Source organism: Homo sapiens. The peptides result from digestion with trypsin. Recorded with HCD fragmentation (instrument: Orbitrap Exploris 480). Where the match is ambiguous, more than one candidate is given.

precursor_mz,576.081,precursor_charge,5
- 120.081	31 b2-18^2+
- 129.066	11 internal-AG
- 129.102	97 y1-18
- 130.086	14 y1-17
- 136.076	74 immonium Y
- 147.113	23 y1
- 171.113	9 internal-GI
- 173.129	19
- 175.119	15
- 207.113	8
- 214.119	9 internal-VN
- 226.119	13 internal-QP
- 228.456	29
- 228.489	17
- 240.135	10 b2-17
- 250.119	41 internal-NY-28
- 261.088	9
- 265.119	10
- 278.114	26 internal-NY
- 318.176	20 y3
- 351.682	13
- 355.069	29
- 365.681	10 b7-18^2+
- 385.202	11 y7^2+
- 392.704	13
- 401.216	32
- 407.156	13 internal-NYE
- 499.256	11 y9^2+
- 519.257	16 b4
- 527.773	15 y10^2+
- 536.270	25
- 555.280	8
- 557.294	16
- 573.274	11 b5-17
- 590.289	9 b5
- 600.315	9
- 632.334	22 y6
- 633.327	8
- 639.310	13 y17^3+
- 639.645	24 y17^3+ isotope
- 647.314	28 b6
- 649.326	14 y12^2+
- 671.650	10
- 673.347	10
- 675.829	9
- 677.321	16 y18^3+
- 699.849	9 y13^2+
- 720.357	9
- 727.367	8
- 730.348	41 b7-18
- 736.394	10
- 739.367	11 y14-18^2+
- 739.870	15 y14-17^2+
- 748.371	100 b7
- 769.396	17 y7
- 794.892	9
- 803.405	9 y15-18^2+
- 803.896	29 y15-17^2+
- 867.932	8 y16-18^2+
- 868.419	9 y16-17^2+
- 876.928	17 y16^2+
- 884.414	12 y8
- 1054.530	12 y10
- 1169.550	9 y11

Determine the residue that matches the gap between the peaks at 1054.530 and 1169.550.
A gap of 115.020 fits aspartate (D), residue mass 115.027.

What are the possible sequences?
- KQFDAGTVNYEQPTKDGIDHSNIGNK: 0.99